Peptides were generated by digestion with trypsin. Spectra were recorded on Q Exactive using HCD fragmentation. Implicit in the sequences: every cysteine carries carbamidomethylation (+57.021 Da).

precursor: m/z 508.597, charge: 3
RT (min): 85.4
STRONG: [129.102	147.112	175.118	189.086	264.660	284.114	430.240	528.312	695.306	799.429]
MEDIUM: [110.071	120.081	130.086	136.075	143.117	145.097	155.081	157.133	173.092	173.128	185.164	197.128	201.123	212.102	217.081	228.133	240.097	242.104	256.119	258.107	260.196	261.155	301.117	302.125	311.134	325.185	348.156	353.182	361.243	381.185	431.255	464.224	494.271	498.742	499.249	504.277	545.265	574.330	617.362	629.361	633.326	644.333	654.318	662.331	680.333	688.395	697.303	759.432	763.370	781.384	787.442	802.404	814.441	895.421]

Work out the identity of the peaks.
y1 +K: 147.11
y3 +GG: 261.16
y5 +GL: 431.26
y6 +P: 528.31
y6^2+: 264.66
y7 +T: 629.36
b2 +AT: 173.09
b4 +AH: 381.19
b5 +I: 494.27
b7 +GE: 680.33
b8 +T: 781.38
b9 +N: 895.42
b10^2+ +T: 498.74
y1-H2O: 129.10
y1-NH3: 130.09
b2-H2O: 155.08
b7-H2O: 662.33
b8-H2O: 763.37
a2: 145.10
int(GLG): 228.13
int(PGLG): 325.19
immonium H: 110.07

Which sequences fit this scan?
ATAHIGETNTPGLGGK, very high

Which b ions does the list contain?
b2, b4, b5, b7, b8, b9 and b10.

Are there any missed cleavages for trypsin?
The peptide contains none.

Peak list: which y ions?
y1, y3, y5, y6 and y7.